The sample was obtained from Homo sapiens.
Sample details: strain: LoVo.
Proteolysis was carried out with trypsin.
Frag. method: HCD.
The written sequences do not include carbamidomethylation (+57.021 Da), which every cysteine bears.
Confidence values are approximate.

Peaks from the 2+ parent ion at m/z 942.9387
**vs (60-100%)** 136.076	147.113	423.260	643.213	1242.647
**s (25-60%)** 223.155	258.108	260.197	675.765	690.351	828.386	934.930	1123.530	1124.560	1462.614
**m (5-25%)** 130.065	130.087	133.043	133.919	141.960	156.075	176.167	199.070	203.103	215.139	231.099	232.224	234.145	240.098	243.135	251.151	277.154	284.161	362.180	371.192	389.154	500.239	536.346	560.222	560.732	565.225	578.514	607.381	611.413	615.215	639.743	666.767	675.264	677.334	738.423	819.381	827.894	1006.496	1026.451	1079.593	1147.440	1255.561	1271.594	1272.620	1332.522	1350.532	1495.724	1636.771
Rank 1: TECN(deam)HYNNIMALYLK, probability 0.99
Elemental formula: C82H125N21O26S2; Calculated monoisotopic mass: 1883.8546 Da; Mass error: +4.4 ppm; Share of listed intensity explained: 55%; Backbone bonds with an ion: 10 of 14; From protein: DNA damage-binding protein 1 (DDB1, Q16531); Location: 901-915; Organism: Homo sapiens; Order taken from the database: T1-E2, C3-N4, N7-I9
Assigned peaks: 147.11 (y1), 260.20 (y2), 423.26 (y3), 536.35 (y4), 607.38 (y5), 738.42 (y6), 1079.59 (y9), 1242.65 (y10), 690.35 (y11^2+), 827.89 (y13^2+), 231.10 (b2), 643.21 (b5), 1147.44 (b9), 639.74 (b10^2+), 675.26 (b11^2+), 1462.61 (b12), 130.09 (y1-NH3), 819.38 (y13-NH3^2+), 565.23 (b9-H2O^2+), 1332.52 (b11-NH3), 203.10 (a2), 615.22 (a5), 277.15 (LY internal), 133.04 (imm. C(cam)), 136.08 (imm. Y), 675.77 (b11^2+ iso1)